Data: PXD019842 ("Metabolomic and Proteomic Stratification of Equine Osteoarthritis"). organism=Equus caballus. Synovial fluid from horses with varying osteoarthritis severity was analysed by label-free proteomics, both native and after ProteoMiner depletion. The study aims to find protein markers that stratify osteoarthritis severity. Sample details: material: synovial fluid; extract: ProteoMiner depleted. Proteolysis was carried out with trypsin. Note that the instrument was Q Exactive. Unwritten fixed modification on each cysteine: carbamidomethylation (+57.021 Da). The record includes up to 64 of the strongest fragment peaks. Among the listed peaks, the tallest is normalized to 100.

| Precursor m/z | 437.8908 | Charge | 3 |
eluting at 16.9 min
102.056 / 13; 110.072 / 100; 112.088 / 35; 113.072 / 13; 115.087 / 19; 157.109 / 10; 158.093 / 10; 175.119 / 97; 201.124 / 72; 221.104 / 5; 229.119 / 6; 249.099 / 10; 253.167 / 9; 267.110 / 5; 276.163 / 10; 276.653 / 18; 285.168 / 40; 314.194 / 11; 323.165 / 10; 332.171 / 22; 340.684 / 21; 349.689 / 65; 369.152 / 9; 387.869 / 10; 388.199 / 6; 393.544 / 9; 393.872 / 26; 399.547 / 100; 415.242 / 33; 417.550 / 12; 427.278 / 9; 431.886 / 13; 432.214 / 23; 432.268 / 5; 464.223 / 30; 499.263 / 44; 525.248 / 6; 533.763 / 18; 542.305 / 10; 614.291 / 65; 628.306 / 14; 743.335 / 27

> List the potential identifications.
DLRNDEHTRR - 99%

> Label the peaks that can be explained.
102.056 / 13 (immonium E); 110.072 / 100 (immonium H); 112.088 / 35 (immonium R-NH3); 113.072 / 13 (unknown); 115.087 / 19 (unknown); 157.109 / 10 (y1-H2O); 158.093 / 10 (y1-NH3); 175.119 / 97 (y1); 201.124 / 72 (a2); 221.104 / 5 (unknown); 229.119 / 6 (b2); 249.099 / 10 (int. EH-H2O); 253.167 / 9 (unknown); 267.110 / 5 (int. EH); 276.163 / 10 (y4-H2O^2+); 276.653 / 18 (y4-NH3^2+); 285.168 / 40 (y4^2+); 314.194 / 11 (y2-NH3); 323.165 / 10 (unknown); 332.171 / 22 (unknown); 340.684 / 21 (y5-H2O^2+); 349.689 / 65 (y5^2+); 369.152 / 9 (unknown); 387.869 / 10 (unknown); 388.199 / 6 (unknown); 393.544 / 9 (unknown); 393.872 / 26 (unknown); 399.547 / 100 (y9^3+); 415.242 / 33 (y3-NH3); 417.550 / 12 (unknown); 427.278 / 9 (unknown); 431.886 / 13 (p-H2O^3+); 432.214 / 23 (p-NH3^3+); 432.268 / 5 (y3); 464.223 / 30 (y7^2+); 499.263 / 44 (b4); 525.248 / 6 (unknown); 533.763 / 18 (y8-NH3^2+); 542.305 / 10 (unknown); 614.291 / 65 (b5); 628.306 / 14 (unknown); 743.335 / 27 (b6)